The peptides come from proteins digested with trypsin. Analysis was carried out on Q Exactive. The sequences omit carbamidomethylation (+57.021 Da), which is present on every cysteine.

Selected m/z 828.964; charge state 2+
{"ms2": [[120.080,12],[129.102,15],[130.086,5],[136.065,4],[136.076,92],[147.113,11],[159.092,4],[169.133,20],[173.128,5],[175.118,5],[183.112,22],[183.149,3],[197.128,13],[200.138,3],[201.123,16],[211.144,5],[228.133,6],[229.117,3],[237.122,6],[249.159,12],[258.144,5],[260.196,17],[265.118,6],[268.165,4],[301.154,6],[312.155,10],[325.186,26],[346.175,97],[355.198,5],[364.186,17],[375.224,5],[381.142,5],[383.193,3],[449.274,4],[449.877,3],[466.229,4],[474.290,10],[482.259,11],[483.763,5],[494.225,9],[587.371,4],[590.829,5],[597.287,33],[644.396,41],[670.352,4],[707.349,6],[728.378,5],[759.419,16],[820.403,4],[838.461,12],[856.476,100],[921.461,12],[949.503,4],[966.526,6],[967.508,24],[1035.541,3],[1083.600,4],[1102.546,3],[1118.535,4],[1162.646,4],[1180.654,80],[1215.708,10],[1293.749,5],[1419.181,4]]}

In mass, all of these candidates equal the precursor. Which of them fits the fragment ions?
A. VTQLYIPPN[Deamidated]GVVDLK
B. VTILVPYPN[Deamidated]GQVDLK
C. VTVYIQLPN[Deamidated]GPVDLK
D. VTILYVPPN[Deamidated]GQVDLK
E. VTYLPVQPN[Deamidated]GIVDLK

Best fit: E

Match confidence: near certain
Assignments: [(129.102, "y1-H2O"), (130.086, "y1-NH3"), (136.076, "Imm-Y"), (147.113, "y1"), (169.133, "internal-PV-CO"), (173.128, "a2"), (183.112, "b2-H2O"), (183.149, "internal-LP-CO"), (197.128, "internal-PV"), (200.138, "internal-VQ-CO"), (201.123, "b2"), (211.144, "internal-LP"), (228.133, "internal-VQ"), (229.117, "internal-DL"), (237.122, "internal-TY-CO"), (260.196, "y2"), (265.118, "internal-TY"), (325.186, "internal-PVQ"), (346.175, "b3-H2O"), (364.186, "b3"), (375.224, "y3"), (383.193, "internal-PN[Deamidated]GI"), (474.290, "y4"), (482.259, "internal-PN[Deamidated]GIV"), (483.763, "y9-H2O(2+)"), (587.371, "y5"), (590.829, "y11(2+)"), (597.287, "internal-PN[Deamidated]GIVD"), (644.396, "y6"), (759.419, "y7"), (838.461, "y8-H2O"), (856.476, "y8"), (966.526, "y9-H2O"), (967.508, "y9-NH3"), (1083.600, "y10"), (1162.646, "y11-H2O"), (1180.654, "y11"), (1293.749, "y12")]